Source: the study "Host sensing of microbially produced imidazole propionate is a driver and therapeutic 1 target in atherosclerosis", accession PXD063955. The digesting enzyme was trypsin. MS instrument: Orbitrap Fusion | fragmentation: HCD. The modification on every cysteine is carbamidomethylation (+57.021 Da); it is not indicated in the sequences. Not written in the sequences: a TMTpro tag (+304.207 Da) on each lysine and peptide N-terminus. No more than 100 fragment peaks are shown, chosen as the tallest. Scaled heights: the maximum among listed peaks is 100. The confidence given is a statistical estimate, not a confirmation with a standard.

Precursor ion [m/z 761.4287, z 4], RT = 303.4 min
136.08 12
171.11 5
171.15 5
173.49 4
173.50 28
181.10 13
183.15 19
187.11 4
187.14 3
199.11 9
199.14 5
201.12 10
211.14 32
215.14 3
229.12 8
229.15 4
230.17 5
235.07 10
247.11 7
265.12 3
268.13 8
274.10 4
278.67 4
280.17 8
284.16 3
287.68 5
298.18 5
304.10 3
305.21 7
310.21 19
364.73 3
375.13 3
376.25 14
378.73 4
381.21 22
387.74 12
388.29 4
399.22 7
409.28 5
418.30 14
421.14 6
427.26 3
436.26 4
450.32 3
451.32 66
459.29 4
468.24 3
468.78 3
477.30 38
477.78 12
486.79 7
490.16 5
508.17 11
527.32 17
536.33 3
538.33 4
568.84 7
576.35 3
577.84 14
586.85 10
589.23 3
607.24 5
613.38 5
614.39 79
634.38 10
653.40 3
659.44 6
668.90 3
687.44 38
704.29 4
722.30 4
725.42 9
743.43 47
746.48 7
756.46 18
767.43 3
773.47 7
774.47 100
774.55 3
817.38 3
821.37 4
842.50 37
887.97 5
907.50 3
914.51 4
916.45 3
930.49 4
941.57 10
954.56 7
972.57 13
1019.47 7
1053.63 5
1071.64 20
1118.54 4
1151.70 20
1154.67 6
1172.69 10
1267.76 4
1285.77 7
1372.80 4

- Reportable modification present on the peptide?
  Yes, it carries oxidation on M12.

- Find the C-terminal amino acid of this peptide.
  K (lysine).

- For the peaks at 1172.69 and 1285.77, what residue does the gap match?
  For a gap of 113.08, the match is leucine or isoleucine (L/I), with residue mass 113.08.

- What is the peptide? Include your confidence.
  ATPLSPTVTLSM(ox)SADVPLVVEYK (confidence 99%)

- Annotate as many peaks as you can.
  451.32 is y1+, 614.39 is y2+, 743.43 is y3+, 842.50 is y4+, 941.57 is y5+, 1151.70 is y7+, 576.35 is y7++, 376.25 is b1+, 477.30 is b2+, 687.44 is b4+, 774.47 is b5+, 972.57 is b7+, 1071.64 is b8+, 1172.69 is b9+, 1285.77 is b10+, 1372.80 is b11+, 725.42 is y3-H2O+, 459.29 is b2-H2O+, 756.46 is b5-H2O+, 954.56 is b7-H2O+, 1053.63 is b8-H2O+, 1154.67 is b9-H2O+, 1267.76 is b10-H2O+, 659.44 is a4+, 746.48 is a5+, 171.11 is int(TP-CO), 171.15 is int(VV-CO), 181.10 is int(TP-H2O), 183.15 is int(PL-CO), 187.14 is int(TL-CO), 199.11 is int(TP), 199.14 is int(VV), 201.12 is int(LS), 211.14 is int(PL), 215.14 is int(TL), 229.12 is int(VE), 235.07 is int(SM(ox)), 274.10 is int(SAD), 280.17 is int(PLS-H2O), 298.18 is int(PLS), 310.21 is int(VPL), 399.22 is int(TPLS), 409.28 is int(VPLV), 421.14 is int(M(ox)SAD), 538.33 is int(PLVVE), 136.08 is imm Y, 305.21 is whole tag

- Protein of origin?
  Proliferating cell nuclear antigen (Pcna, P17918), residues 218 to 240.